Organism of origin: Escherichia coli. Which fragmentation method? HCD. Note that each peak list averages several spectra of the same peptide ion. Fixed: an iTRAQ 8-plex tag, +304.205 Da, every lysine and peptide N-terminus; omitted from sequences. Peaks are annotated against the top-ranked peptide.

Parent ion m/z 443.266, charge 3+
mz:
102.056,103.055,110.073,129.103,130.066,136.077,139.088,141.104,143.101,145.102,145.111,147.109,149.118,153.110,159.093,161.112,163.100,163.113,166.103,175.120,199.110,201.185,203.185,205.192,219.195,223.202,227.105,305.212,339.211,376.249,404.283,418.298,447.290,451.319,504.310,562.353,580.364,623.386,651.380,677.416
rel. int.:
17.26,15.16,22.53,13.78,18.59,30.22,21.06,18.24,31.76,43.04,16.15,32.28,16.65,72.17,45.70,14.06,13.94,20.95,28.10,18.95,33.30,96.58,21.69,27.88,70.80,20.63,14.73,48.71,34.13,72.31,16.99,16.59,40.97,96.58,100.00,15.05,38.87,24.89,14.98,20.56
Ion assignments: 102.056 [E immonium] | 305.212 [intact tag] | 339.211 [y3^2] | 376.249 [b1] | 447.290 [b2] | 451.319 [y1] | 504.310 [b3] | 562.353 [y2-H2O] | 580.364 [y2] | 623.386 [a4] | 651.380 [b4] | 677.416 [y3]
Putative peptide: AAGFPEK (0.99)
PTMs: only the fixed ones
Chemical formula: C47[13C]14H98N14[15N]2O16
Calculated mass: 1326.7757 Da
Explained intensity: 39%
Bond coverage: 6 of 6
Source protein: L-arabinose-binding periplasmic protein (araF, P02924)
Location: 184-190
Order not fixed by the main ion series: none